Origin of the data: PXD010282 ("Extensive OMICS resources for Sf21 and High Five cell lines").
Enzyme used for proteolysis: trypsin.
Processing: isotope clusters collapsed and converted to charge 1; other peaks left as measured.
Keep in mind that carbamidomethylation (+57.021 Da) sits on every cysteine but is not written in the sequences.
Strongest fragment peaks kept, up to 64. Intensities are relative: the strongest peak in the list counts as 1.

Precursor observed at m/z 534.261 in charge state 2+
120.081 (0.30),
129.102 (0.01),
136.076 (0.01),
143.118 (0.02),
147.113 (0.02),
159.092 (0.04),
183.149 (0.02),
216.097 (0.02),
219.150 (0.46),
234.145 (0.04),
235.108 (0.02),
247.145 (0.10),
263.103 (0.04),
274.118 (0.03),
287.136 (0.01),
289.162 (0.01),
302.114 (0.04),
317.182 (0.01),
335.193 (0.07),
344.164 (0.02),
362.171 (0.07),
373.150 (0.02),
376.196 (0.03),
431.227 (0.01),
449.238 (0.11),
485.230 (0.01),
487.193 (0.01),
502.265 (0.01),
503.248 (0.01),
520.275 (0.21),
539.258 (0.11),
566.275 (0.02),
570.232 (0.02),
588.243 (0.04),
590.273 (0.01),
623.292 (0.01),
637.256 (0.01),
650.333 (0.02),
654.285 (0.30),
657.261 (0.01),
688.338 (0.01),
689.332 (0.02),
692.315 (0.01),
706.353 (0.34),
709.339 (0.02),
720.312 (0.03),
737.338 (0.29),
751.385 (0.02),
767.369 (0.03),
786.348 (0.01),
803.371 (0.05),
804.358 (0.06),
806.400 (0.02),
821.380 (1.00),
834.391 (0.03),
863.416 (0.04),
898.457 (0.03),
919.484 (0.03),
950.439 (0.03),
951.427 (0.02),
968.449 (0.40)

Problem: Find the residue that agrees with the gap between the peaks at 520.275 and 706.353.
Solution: Gap: 186.078 | Match: tryptophan (W) | Residue mass: 186.079

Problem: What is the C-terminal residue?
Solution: Residue: lysine (K).

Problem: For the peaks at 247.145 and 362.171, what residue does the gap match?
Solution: The gap is 115.026, which matches aspartate (D), residue mass 115.027.

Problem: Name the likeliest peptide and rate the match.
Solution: VFDWANTSK (prob. 99%)

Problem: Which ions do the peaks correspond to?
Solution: 147.113 is y1 +K | 234.145 is y2 +S | 335.193 is y3 +T | 449.238 is y4 +N | 520.275 is y5 +A | 706.353 is y6 +W | 821.380 is y7 +D | 968.449 is y8 +F | 247.145 is b2 +VF | 362.171 is b3 +D | 129.102 is y1-H2O | 317.182 is y3-H2O | 431.227 is y4-H2O | 502.265 is y5-H2O | 503.248 is y5-NH3 | 688.338 is y6-H2O | 689.332 is y6-NH3 | 803.371 is y7-H2O | 804.358 is y7-NH3 | 950.439 is y8-H2O | 951.427 is y8-NH3 | 344.164 is b3-H2O | 219.150 is a2 | 216.097 is int(NT) | 235.108 is int(FD-CO) | 263.103 is int(FD) | 274.118 is int(DW-CO) | 287.136 is int(ANT) | 302.114 is int(DW) | 373.150 is int(DWA) | 487.193 is int(DWAN) | 120.081 is immonium F | 159.092 is immonium W

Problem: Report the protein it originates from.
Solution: ATPase family AAA domain-containing protein 3A homolog (LOC118262575, A0A9R0CUQ8, Spodoptera frugiperda), residues 393 to 401; number of other genes with the same peptide: 2.

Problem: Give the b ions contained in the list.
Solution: b2 and b3.

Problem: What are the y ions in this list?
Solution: y1, y2, y3, y4, y5, y6, y7 and y8.